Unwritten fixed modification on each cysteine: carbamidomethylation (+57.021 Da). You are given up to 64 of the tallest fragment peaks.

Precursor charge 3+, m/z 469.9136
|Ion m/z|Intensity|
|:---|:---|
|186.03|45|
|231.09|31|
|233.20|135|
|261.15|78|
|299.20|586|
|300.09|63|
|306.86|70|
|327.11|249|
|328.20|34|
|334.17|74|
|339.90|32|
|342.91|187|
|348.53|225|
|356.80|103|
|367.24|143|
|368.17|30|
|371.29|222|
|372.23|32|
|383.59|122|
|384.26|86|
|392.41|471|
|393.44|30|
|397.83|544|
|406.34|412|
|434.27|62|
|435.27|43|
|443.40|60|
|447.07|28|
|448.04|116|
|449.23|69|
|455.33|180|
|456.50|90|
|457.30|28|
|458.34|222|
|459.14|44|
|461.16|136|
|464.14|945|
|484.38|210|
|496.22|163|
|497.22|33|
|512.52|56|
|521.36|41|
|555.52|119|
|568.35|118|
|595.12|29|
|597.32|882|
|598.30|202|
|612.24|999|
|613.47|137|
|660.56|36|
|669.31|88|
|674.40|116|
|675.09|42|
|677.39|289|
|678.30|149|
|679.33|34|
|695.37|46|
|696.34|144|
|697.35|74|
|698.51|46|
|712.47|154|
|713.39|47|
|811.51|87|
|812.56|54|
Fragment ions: 367.24 y3, 496.22 y4, 597.32 y5, 696.34 y6, 555.52 y9++, 612.24 y10++, 669.31 y11++, 186.03 b2, 299.20 b3, 712.47 b6, 356.80 b6++, 811.51 b7, 406.34 b7++, 521.36 b9++, 695.37 b6-NH3, 464.14 p-H2O+++, 368.17 y3 isotope, 497.22 y4 isotope, 598.30 y5 isotope, 697.35 y6 isotope, 713.39 b6 isotope, 812.56 b7 isotope
Peptide call: ANIHYLVTEYGK
Reliability: almost certain, 99%
Modifications: none | Theoretical neutral mass: 1406.7194 Da | Bonds covered: 7 of 11 | Precursor neutral mass: 1406.719 Da

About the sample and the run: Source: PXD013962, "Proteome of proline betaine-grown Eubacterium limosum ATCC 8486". Species of origin: Eubacterium limosum. Anaerobic cultures harvested at OD600 0.45; cryogrinding, RIPA and urea/thiourea lysis, TCA precipitation, trypsin digestion; 2D LC (high-pH C18, 8 fractions, then low-pH C18) on Orbitrap Fusion with CID/ETD ion-trap MS2. The sample: strain: ATCC 8486; material: cells; medium: defined medium with 50 mM proline betaine; treatment: growth substrate proline betaine. Proteolysis was carried out with trypsin. The instrument used was Orbitrap Fusion. Fragment tolerance: 0.5 m/z.